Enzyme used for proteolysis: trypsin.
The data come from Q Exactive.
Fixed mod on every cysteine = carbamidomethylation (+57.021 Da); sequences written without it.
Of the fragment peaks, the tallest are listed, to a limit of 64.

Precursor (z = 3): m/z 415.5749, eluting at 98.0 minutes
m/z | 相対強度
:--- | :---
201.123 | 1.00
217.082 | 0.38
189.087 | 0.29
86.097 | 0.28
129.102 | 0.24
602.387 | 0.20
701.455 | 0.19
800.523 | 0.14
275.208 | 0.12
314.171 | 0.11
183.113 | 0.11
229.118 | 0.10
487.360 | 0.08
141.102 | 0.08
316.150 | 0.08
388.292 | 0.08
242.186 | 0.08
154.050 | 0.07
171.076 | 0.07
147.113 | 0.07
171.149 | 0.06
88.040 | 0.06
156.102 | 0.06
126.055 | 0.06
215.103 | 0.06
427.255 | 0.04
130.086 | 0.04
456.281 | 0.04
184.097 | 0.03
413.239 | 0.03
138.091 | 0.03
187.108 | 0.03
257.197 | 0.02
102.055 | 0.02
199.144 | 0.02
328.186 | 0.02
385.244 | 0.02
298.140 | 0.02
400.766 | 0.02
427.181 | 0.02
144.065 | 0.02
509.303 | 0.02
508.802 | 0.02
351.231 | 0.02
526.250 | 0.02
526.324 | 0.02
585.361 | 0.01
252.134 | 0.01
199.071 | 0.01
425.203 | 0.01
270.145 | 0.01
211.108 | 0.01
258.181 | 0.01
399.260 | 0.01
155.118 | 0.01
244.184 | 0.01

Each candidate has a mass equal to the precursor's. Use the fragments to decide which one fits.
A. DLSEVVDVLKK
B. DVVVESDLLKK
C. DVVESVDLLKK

The answer is A. Matched b and y ions by option: 13 for A, 6 for B and 5 for C.

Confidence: 99%
Annotation:
- y(1), 147.113
- y(2), 275.208
- y(3), 388.292
- y(4), 487.360
- y(4)++, 244.184
- y(5), 602.387
- y(6), 701.455
- y(6)++, 351.231
- y(7), 800.523
- y(7)++, 400.766
- y(9)++, 508.802
- b(2), 229.118
- b(3), 316.150
- y(1)-H2O, 129.102
- y(1)-NH3, 130.086
- y(2)-H2O, 257.197
- y(2)-NH3, 258.181
- y(5)-NH3, 585.361
- y(8)-H2O++, 456.281
- b(2)-H2O, 211.108
- b(3)-H2O, 298.140
- b(4)-H2O, 427.181
- b(5)-H2O, 526.250
- a(1), 88.040
- a(2), 201.123
- int(VV-CO), 171.149
- int(VD-CO), 187.108
- int(SE-CO), 189.087
- int(SE-H2O), 199.071
- int(VV), 199.144
- int(VD), 215.103
- int(SE), 217.082
- int(LK), 242.186
- int(VVD), 314.171
- int(EVV), 328.186
- int(VVDV), 413.239
- int(VDVL), 427.255
- imm L/I, 86.097
- imm E, 102.055
- y(9)++ 13C, 509.303